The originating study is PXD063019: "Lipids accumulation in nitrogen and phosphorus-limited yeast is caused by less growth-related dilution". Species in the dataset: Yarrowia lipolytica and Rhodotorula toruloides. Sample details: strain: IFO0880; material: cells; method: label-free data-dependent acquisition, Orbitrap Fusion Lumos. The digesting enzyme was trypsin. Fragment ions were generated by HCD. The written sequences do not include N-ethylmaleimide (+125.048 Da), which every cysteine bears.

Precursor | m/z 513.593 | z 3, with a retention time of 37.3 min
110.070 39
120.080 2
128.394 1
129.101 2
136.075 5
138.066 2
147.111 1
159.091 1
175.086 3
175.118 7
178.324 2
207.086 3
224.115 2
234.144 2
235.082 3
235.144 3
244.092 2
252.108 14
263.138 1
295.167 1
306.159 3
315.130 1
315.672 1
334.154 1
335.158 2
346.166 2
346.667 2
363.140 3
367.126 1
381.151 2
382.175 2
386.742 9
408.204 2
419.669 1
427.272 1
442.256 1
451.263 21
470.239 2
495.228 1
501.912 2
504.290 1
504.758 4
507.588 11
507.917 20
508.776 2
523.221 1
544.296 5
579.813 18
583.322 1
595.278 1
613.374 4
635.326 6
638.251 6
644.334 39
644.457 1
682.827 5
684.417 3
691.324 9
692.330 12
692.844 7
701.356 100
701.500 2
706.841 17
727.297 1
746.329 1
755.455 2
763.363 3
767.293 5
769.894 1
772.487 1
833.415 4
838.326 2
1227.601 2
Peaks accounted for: Imm-H = 110.070, y1 = 175.118, a2 = 224.115, b2-NH3 = 235.082, int NE = 244.092, b2 = 252.108, int NEA = 315.130, b3-H2O = 363.140, b3 = 381.151, y7++ = 386.742, b8++ = 419.669, y3-NH3 = 427.272, y8-H2O++ = 442.256, y8++ = 451.263, a5 = 495.228, precursor-H2O+++ = 507.588, precursor-NH3+++ = 507.917, y9++ = 508.776, b5 = 523.221, y10++ = 544.296, y11++ = 579.813, y5-NH3 = 613.374, y12-H2O++ = 635.326, b6 = 638.251, y12++ = 644.334, b13++ = 682.827, y6-NH3 = 684.417, y13-NH3++ = 692.844, y13++ = 701.356, y7-NH3 = 755.455, b7 = 767.293, b8 = 838.326
Best hit: HNEAADEAASVLRR, 99%
Chemical formula: C62H103N23O23
Monoisotopic mass: 1537.7597 Da
Intensity explained: 75%
Cleavages seen: 9 of 13
Source protein: Uncharacterized protein (FGENESH: predicted gene_2.365, A0A0K3C9Z1)
Location: 379-392